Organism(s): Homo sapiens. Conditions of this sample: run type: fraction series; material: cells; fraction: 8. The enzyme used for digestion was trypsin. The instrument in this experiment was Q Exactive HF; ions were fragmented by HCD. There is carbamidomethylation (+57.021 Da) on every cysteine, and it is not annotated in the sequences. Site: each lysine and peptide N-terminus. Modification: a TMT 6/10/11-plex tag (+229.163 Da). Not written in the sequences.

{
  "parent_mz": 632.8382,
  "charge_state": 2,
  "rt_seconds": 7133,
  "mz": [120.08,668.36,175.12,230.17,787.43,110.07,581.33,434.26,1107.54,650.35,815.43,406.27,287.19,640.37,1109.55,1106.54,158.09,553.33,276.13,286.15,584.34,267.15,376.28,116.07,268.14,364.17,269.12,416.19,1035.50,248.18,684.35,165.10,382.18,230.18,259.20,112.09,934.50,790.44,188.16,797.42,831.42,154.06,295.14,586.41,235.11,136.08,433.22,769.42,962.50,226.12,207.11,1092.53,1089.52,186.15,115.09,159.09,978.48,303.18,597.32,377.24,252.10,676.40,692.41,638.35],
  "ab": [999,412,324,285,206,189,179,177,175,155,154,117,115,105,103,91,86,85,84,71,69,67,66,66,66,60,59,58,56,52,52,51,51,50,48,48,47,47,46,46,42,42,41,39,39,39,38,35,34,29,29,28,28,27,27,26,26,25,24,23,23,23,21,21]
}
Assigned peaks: 175.12 (y1 +R) | 303.18 (y2 +Q) | 597.32 (y4 +FF) | 684.35 (y5 +S) | 831.42 (y6 +F) | 978.48 (y7 +F) | 287.19 (b1 +G) | 434.26 (b2 +F) | 581.33 (b3 +F) | 668.36 (b4 +S) | 815.43 (b5 +F) | 962.50 (b6 +F) | 158.09 (y1-NH3) | 286.15 (y2-NH3) | 433.22 (y3-NH3) | 650.35 (b4-H2O) | 797.42 (b5-H2O) | 259.20 (a1) | 406.27 (a2) | 553.33 (a3) | 640.37 (a4) | 787.43 (a5) | 934.50 (a6) | 207.11 (internal FS-CO) | 235.11 (internal FS) | 267.15 (internal FF-CO) | 276.13 (internal FQ) | 295.14 (internal FF) | 364.17 (internal FFS-H2O) | 382.18 (internal FFS) | 112.09 (imm(R-NH3)) | 120.08 (imm(F)) | 230.17 (cleaved tag)
Candidate: GFFSFFQR
ID confidence: 99%
Chemical formula: C60[13C]4H86N13[15N]O13; Precursor error: +1.2 ppm